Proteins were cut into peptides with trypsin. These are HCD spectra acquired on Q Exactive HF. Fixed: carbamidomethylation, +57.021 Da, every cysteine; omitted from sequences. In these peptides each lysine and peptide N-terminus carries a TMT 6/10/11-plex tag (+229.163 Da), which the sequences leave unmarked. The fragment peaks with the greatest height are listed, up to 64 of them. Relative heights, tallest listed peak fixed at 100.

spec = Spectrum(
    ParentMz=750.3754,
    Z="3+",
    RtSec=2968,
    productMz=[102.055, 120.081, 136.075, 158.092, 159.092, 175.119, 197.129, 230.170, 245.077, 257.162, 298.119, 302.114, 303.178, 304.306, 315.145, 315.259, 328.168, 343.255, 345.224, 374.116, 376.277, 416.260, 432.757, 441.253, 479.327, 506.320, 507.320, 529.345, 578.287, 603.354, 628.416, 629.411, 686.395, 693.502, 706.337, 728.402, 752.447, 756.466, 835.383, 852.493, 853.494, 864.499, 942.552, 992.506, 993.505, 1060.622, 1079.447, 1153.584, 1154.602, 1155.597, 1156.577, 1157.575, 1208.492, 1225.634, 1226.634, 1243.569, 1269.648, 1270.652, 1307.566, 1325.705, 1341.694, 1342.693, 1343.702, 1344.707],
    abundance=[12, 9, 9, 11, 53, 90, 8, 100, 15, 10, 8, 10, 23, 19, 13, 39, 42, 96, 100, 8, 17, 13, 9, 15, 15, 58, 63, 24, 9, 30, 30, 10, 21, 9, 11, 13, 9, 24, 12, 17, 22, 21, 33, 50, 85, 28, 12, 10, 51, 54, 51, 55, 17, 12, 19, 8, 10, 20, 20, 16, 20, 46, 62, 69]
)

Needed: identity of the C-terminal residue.
Arginine [R].

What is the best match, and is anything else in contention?
M(+15.99)NSQEEDEVWQVIIGAR, 99%

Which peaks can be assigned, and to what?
[(230.170, "whole tag"), (175.119, "y1+"), (159.092, "immonium W"), (942.552, "y8+"), (628.416, "y6+"), (756.466, "y7+"), (529.345, "y5+"), (303.178, "y3+"), (1307.566, "b9+"), (1208.492, "b8+"), (416.260, "y4+"), (1079.447, "b7+"), (835.383, "b5+"), (102.055, "immonium E"), (158.092, "y1-NH3+"), (706.337, "b4+"), (578.287, "b3+"), (1243.569, "b9-CH4SO+")]

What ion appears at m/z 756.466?
m/z 756.466 = y7+; the last 7 residues (QVIIGAR), charge 1+.

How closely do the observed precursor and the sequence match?
Referenced to the computed m/z of 750.3738, the error is +2.1 ppm.

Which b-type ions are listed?
b3, b4, b5, b7, b8 and b9.

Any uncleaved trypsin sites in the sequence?
No missed sites.